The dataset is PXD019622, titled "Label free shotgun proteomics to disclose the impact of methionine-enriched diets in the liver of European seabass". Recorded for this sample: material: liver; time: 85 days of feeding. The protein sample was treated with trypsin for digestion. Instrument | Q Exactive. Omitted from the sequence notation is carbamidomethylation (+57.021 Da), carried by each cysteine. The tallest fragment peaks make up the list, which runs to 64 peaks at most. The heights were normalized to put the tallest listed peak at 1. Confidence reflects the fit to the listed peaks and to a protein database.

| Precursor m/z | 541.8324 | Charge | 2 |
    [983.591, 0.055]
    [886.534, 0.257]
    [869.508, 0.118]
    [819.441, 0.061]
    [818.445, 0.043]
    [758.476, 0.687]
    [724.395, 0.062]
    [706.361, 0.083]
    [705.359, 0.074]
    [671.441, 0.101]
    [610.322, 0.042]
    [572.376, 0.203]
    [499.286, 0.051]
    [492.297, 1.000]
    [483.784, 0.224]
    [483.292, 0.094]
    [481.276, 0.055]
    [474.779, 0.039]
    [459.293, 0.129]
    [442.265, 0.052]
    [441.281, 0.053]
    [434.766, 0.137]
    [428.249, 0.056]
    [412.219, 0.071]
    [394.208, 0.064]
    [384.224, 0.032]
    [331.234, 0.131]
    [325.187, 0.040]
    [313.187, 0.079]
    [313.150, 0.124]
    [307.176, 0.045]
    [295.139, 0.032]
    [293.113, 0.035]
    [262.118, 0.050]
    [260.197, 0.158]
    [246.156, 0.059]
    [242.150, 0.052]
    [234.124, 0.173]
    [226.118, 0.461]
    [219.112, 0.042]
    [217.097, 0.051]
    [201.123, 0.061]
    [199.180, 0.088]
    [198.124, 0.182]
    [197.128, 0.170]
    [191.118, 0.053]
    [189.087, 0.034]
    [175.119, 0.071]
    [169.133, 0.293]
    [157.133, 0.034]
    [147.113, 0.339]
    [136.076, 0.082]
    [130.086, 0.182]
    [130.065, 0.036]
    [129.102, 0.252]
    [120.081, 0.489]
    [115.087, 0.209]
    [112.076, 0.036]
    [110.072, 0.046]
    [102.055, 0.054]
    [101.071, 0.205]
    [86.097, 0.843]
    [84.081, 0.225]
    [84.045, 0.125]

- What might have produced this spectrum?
  1. VPQSVLQALK	99%

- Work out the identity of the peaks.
  Imm-Q-NH3 at 84.045 | Imm-K-NH3 at 84.081 | Imm-L/I at 86.097 | Imm-Q at 101.071 | y1-H2O at 129.102 | y1-NH3 at 130.086 | y1 at 147.113 | a2 at 169.133 | b2 at 197.128 | internal PQ-CO at 198.124 | internal PQ at 226.118 | internal LQ at 242.150 | y2 at 260.197 | internal PQS-H2O at 295.139 | b3-H2O at 307.176 | internal PQS at 313.150 | internal LQA at 313.187 | b3 at 325.187 | y3 at 331.234 | a4 at 384.224 | b4-H2O at 394.208 | b4 at 412.219 | internal QSVL at 428.249 | y8-H2O++ at 434.766 | y4-H2O at 441.281 | y4-NH3 at 442.265 | y4 at 459.293 | y9-H2O++ at 483.292 | y9-NH3++ at 483.784 | y9++ at 492.297 | y5 at 572.376 | y6 at 671.441 | y7 at 758.476 | y8-NH3 at 869.508 | y8 at 886.534 | y9 at 983.591

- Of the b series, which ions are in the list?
  b2, b3 and b4.

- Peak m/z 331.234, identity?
  m/z 331.234 is assigned as y3, that is, the last 3 residues (ALK), charge 1+.

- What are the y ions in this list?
  y1, y2, y3, y4, y5, y6, y7, y8 and y9.

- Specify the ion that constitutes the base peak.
  For m/z 492.297, the assignment is y9++: the last 9 residues (PQSVLQALK), charge 2+.